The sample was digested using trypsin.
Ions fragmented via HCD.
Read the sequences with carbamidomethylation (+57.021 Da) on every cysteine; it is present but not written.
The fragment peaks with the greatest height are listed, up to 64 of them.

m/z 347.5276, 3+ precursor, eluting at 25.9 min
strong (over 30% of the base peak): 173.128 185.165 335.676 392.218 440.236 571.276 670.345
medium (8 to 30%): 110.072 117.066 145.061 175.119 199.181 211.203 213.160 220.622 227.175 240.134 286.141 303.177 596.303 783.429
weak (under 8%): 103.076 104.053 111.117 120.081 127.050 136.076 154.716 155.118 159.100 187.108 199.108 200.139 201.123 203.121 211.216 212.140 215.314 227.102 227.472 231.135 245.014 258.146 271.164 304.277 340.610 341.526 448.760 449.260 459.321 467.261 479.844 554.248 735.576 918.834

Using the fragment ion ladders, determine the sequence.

Given a precursor m/z of 347.5276 and a charge of 3+, the neutral mass equals 1039.561 Da.

y-ion series, C-terminus onward, starting at 19.018 (water plus a proton):
y1 175.119: +156.101 = R
y2 303.177: +128.058 = Q
y3 440.236: +137.059 = H
y4 571.276: +131.040 = M
y5 670.345: +99.069 = V
y6 783.429: +113.084 = L/I
From: last y ion; to: whole peptide (MH+); difference: 257.14 = maybe E + K, or R + T; order not shown

b ladder, read from the N-terminal end, beginning with a proton (1.007):
b2 145.061: +144.054 = maybe G + S; order not shown
b3 258.146: +113.085 = L/I

That gives <gap 144.054>LLVMHQR; these steps do not settle the rest. Any L could be I.

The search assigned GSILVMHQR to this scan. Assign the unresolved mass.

GS accounts for the 144.054 gap (calc. 144.053).
The whole peptide comes to 1039.560 Da, against 1039.561 measured.

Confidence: 0.99
Marked peaks: 175.119 is y1 | 303.177 is y2 | 440.236 is y3 | 220.622 is y3++ | 571.276 is y4 | 286.141 is y4++ | 670.345 is y5 | 335.676 is y5++ | 783.429 is y6 | 392.218 is y6++ | 448.760 is y7++ | 145.061 is b2 | 258.146 is b3 | 554.248 is y4-NH3 | 127.050 is b2-H2O | 240.134 is b3-H2O | 117.066 is a2 | 341.526 is precursor-H2O+++ | 173.128 is SI-CO internal | 185.165 is LV-CO internal | 199.181 is IL-CO internal | 201.123 is SI internal | 213.160 is LV internal | 227.175 is IL internal | 104.053 is imm M | 110.072 is imm H | 449.260 is y7++ isotope